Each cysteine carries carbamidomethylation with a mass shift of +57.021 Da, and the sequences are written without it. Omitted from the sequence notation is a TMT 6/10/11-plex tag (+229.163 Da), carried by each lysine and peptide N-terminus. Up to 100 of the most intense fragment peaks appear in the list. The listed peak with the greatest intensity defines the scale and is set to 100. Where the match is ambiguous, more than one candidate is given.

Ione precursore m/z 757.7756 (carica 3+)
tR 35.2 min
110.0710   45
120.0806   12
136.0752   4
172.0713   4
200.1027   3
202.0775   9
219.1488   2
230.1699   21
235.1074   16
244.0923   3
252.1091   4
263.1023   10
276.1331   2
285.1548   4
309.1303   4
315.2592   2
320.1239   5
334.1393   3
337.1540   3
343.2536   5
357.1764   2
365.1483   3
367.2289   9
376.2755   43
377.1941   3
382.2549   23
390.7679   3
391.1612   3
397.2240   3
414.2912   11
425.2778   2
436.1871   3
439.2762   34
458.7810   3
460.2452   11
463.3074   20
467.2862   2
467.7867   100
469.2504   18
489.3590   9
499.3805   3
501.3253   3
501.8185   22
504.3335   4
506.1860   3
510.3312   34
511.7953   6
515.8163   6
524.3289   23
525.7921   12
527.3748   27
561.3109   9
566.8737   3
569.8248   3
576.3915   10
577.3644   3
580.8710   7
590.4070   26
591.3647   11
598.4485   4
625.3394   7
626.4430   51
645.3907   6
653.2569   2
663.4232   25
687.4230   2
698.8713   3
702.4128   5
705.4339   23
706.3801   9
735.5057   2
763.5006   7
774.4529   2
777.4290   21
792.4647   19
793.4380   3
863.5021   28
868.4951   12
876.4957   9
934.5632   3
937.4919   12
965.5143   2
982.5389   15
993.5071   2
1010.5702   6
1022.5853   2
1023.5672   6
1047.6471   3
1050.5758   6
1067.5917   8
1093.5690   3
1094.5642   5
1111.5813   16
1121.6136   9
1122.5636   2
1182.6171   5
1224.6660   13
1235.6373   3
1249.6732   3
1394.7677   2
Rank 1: IAIVHNGIIENYDTIK
Match probability: 0.65
Competing matches: IALVHNGIIENYDTIK - 0.35
The sequence fits with Ile and with Leu.
Observed mass: 2270.305 Da
Marked peaks (best match): {"467.79": "b7++", "626.44": "b4", "110.07": "imm H", "376.28": "y1", "439.28": "b6++", "527.37": "b3", "590.41": "y3", "382.25": "b5++", "705.43": "y4", "524.33": "b8++", "230.17": "intact tag", "1111.58": "y7", "982.54": "y6", "1224.67": "y8", "868.50": "y5", "414.29": "b2", "489.36": "y2", "763.50": "b5", "580.87": "b9++", "515.82": "b8-NH3++", "645.39": "b10++", "702.41": "b11++", "1094.56": "y7-NH3", "343.25": "b1", "252.11": "internal HN", "309.13": "internal HNG", "285.15": "internal NGI", "136.08": "imm Y", "172.07": "internal NG", "598.45": "a4", "1093.57": "y7-H2O", "934.56": "b7", "458.78": "b7-H2O++", "499.38": "a3", "1047.65": "b8", "244.09": "internal EN", "315.26": "a1", "1394.77": "y10", "687.42": "y4-H2O", "735.51": "a5", "965.51": "y6-NH3", "357.18": "internal IEN"}
Probably co-isolated: HPLTDSGLAQFVADSQK (3+), giving y2 504.33, b3 577.36, y3 591.36, y5 777.43, b5 793.44, y6 876.50, b7 937.49, y7 1023.57, b8 1050.58, b9 1121.61, b10 1249.67

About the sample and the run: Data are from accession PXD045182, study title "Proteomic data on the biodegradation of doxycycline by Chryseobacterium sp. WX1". The sample analysed here came from Chryseobacterium sp. P567. The enzyme used for digestion was trypsin. Instrument: Orbitrap Exploris 480; fragmentation: HCD.